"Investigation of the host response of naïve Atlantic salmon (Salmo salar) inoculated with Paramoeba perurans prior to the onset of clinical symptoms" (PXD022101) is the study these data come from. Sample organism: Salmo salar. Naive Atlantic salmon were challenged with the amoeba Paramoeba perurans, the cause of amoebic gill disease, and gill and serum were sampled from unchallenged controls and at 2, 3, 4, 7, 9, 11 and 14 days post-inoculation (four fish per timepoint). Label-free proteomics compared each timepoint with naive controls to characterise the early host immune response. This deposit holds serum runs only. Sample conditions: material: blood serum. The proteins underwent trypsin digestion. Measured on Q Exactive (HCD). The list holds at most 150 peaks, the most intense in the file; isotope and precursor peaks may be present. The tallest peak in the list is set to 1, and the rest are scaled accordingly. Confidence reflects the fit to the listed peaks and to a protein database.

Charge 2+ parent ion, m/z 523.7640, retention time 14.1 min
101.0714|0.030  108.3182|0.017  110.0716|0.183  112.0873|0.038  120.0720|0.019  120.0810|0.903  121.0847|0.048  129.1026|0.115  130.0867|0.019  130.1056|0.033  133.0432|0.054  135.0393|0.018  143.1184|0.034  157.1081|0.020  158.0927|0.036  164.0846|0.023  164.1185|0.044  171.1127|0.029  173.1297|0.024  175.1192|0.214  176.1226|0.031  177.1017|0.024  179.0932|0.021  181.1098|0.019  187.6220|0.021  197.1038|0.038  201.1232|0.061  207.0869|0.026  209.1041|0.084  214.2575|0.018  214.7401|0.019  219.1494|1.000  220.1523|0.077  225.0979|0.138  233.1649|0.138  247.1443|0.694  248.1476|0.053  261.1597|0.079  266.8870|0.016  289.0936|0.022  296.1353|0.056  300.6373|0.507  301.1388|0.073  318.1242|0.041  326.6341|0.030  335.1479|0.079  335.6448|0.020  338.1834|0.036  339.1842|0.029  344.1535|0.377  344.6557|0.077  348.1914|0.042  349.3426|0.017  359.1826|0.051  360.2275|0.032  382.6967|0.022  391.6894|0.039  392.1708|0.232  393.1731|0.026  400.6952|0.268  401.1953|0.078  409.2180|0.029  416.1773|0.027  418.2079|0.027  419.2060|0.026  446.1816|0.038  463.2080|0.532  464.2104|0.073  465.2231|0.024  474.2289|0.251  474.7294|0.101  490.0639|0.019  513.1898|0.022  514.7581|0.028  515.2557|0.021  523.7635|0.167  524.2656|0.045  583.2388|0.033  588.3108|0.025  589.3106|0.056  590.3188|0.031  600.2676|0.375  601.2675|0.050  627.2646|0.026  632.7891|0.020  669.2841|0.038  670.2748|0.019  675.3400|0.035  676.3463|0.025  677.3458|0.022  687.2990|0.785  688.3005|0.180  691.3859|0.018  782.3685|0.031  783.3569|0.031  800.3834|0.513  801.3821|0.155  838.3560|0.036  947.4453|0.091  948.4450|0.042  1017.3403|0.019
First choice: VFLSHAGC[Carbamidomethyl]R
Reliability: 99%
Elemental formula: C45H71N15O12S
Monoisotopic mass: 1045.5127 Da
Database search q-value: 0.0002
Precursor neutral mass: 1045.513 Da
Order taken from the database: none
Assigned peaks: 175.1192 -> y1, 335.1479 -> y2, 392.1708 -> y3, 463.2080 -> y4, 600.2676 -> y5, 300.6373 -> y5^2, 687.2990 -> y6, 344.1535 -> y6^2, 800.3834 -> y7, 400.6952 -> y7^2, 947.4453 -> y8, 474.2289 -> y8^2, 247.1443 -> b2, 360.2275 -> b3, 157.1081 -> y1-18, 158.0927 -> y1-17, 318.1242 -> y2-17, 446.1816 -> y4-17, 583.2388 -> y5-17, 669.2841 -> y6-18, 670.2748 -> y6-17, 782.3685 -> y7-18, 783.3569 -> y7-17, 391.6894 -> y7-18^2, 465.2231 -> y8-18^2, 219.1494 -> a2, 514.7581 -> parent-18^2, 523.7635 -> parent^2, 173.1297 -> int. LS-28, 181.1098 -> int. HA-28, 197.1038 -> int. SH-28, 201.1232 -> int. LS, 207.0869 -> int. SH-18, 209.1041 -> int. HA, 225.0979 -> int. SH, 233.1649 -> int. FL-28, 261.1597 -> int. FL, 296.1353 -> int. SHA, 338.1834 -> int. LSH, 348.1914 -> int. FLS, 409.2180 -> int. LSHA, 110.0716 -> imm(H), 112.0873 -> imm(R-17), 120.0810 -> imm(F), 133.0432 -> imm(C(cam)), 121.0847 -> imm(F) iso1, 176.1226 -> y1 iso1, 220.1523 -> a2 iso1, 248.1476 -> b2 iso1, 301.1388 -> y5^2 iso1, 344.6557 -> y6^2 iso1, 393.1731 -> y3 iso1, 401.1953 -> y7^2 iso1, 464.2104 -> y4 iso1, 474.7294 -> y8^2 iso1, 515.2557 -> parent-18^2 iso1, 524.2656 -> parent^2 iso1, 601.2675 -> y5 iso1, 688.3005 -> y6 iso1, 801.3821 -> y7 iso1, 948.4450 -> y8 iso1